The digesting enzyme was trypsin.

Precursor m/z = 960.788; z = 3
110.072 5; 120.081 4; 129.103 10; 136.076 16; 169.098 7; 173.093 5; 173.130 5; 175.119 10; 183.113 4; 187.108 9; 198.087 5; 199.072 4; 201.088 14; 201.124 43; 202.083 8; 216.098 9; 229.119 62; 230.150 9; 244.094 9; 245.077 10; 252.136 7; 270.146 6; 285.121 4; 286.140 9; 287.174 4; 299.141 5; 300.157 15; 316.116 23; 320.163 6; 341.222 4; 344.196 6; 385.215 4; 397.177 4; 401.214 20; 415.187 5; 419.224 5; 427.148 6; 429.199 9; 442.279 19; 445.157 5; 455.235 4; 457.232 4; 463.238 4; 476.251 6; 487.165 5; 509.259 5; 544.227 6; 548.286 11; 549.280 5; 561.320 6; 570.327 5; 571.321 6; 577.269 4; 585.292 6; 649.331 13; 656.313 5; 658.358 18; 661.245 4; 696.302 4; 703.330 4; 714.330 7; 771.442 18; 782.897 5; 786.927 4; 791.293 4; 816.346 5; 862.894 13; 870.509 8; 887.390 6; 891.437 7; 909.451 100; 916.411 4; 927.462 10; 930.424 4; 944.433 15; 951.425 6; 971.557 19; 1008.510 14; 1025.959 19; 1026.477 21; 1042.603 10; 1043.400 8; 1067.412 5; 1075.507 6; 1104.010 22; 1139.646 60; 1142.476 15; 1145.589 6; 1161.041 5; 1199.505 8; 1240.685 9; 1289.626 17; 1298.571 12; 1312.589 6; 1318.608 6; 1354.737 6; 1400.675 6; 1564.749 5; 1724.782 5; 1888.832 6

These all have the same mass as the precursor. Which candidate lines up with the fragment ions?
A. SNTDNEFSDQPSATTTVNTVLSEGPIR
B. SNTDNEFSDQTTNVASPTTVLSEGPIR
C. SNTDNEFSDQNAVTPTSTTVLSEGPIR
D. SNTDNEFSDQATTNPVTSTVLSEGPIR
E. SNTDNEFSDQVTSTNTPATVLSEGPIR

The answer is E.

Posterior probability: 0.99
Ions assigned: [(175.119, "y1"), (442.279, "y4"), (571.321, "y5"), (658.358, "y6"), (771.442, "y7"), (870.509, "y8"), (971.557, "y9"), (1042.603, "y10"), (1139.646, "y11"), (570.327, "y11++"), (1240.685, "y12"), (1354.737, "y13"), (1289.626, "y24++"), (202.083, "b2"), (661.245, "b6"), (561.320, "y11-H2O++"), (285.121, "b3-H2O"), (791.293, "b7-NH3"), (252.136, "internal TPA-H2O"), (270.146, "internal TPA"), (120.081, "imm. F")]